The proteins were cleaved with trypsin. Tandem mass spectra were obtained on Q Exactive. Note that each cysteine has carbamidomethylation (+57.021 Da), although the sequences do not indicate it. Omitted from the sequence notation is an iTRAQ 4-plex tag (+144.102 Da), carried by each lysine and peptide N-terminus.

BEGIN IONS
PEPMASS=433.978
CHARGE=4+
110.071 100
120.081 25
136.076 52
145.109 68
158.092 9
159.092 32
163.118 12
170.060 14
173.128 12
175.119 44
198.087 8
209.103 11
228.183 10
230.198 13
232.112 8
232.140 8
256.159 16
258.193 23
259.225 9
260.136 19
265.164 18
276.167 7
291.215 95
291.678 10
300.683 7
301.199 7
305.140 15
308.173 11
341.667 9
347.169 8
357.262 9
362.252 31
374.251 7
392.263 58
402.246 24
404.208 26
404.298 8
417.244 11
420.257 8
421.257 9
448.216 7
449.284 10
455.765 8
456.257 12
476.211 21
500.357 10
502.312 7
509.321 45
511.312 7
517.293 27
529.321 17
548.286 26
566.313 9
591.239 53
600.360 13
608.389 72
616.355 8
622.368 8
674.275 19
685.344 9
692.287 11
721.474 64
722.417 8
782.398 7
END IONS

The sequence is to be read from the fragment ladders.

A precursor at m/z 433.978 with charge 4+ means a neutral mass of 1731.883 Da.

The y ions, taken from the C-terminus, build up from water plus a proton (19.018):
y1 291.215: +272.197 = K(+144.10)
y2 392.263: +101.048 = T
y3 529.321: +137.058 = H
y4 600.360: +71.039 = A
From: last y ion; to: whole peptide (MH+); difference: 1132.53 = a stretch of undetermined residues

b series from the N-terminal end, starting value H+ (1.007):
b1 260.136: +259.129 = D with the terminal +144.10
b2 347.169: +87.033 = S
b3 476.211: +129.042 = E
b4 591.239: +115.028 = D
b5 692.287: +101.048 = T

Across the two ladders, b 692.287 to the complement of y 600.360: 441.25 = a stretch of undetermined residues

The steps fix DSEDT<441.25>AHTK, where a mass stands for residues that they leave open.

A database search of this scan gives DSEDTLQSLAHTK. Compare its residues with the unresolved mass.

- LQSL: calculated 441.259, observed 441.25
Total: 1731.888 Da calculated, 1731.883 Da from the precursor.

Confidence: near certain
Ion assignments:
y1 291.215
y2 392.263
y3 529.321
y3^2+ 265.164
y4 600.360
y4^2+ 300.683
b1 260.136
b2 347.169
b3 476.211
b4 591.239
b5 692.287
y2-18 374.251
y3-18 511.312
y3-18^2+ 256.159
y4-18^2+ 291.678
y7-18^2+ 455.765
y7-17^2+ 456.257
b5-18 674.275
a1 232.140
a3 448.216
H immonium 110.071
whole tag 145.109